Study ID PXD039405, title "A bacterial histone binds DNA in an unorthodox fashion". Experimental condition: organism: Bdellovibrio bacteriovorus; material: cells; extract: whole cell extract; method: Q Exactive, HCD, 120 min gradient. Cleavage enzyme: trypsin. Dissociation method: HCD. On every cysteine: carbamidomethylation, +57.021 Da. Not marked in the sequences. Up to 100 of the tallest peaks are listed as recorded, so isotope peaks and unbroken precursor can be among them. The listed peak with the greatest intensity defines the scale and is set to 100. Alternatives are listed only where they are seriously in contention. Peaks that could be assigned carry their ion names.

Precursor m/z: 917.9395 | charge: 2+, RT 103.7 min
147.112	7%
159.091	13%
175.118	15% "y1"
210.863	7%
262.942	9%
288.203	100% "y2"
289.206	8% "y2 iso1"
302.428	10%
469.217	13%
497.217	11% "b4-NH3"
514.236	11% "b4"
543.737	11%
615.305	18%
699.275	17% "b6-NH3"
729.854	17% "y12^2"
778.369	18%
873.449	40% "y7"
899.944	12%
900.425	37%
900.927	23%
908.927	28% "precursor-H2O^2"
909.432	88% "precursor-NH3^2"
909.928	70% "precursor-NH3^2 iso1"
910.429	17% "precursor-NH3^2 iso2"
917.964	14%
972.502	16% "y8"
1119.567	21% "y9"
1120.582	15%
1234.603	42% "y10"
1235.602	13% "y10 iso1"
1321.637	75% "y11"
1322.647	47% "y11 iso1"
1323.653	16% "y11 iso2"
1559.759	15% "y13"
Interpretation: QFTHSDFVNNLEDLR [firm, 99%]
Chemical formula: C80H119N23O27
Calculated monoisotopic mass: 1833.8646 Da
Precursor mass error: -0.1 ppm
Intensity explained: 76%
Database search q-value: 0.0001
Measured neutral mass: 1833.864 Da
Residues the ladder does not order: Q1-F2, N9-D13